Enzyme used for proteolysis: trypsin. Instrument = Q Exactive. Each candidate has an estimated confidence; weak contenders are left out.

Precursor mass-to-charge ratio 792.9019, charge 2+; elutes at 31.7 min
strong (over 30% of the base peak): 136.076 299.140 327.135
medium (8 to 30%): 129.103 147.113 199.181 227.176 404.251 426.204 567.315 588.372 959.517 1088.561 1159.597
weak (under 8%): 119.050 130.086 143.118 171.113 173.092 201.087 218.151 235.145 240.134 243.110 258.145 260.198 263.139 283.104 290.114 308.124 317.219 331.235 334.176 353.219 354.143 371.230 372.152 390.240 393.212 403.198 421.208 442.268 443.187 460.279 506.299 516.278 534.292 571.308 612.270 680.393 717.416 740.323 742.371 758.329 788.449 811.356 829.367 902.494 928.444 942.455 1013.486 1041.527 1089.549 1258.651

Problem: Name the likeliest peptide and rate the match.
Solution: YYVAEGNAEKELAK, probability 0.99

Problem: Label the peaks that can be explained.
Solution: y1 (147.113), y2 (218.151), y3 (331.235), y4 (460.279), y5 (588.372), y6 (717.416), y7 (788.449), y8 (902.494), y9 (959.517), y10 (1088.561), y11 (1159.597), b2 (327.135), b3 (426.204), y1-H2O (129.103), y1-NH3 (130.086), y4-H2O (442.268), a2 (299.140), VA-CO internal (143.118), VA internal (171.113), AE-CO internal (173.092), AE internal (201.087), YV-CO internal (235.145), EK-H2O internal (240.134), GNA internal (243.110), EK internal (258.145), YV internal (263.139), YVA internal (334.176), KEL-H2O internal (353.219), KEL internal (371.230), AEGN internal (372.152), imm. Y (136.076)

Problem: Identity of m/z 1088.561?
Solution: Ion: y10. m/z: 1088.561. Corresponds to the last 10 residues (EGNAEKELAK), charge 1+.

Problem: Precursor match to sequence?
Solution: Referenced to the computed m/z of 792.8988, the error is +3.9 ppm.

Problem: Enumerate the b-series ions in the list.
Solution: b2 and b3.